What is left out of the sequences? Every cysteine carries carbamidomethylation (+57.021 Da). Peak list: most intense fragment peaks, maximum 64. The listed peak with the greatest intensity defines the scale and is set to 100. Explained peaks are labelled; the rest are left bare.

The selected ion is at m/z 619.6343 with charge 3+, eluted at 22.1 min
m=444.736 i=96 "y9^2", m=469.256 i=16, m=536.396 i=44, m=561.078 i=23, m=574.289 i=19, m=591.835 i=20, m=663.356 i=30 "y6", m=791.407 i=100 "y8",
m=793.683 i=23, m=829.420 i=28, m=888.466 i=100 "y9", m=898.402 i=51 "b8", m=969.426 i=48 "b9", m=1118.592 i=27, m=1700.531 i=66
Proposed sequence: KSFAFDSDAPGAGMAEKK, probability 0.60

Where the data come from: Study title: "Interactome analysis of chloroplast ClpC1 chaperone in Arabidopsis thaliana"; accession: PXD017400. The specimen is from Arabidopsis thaliana. Digestion enzyme: trypsin. Spectra were acquired on Q Exactive.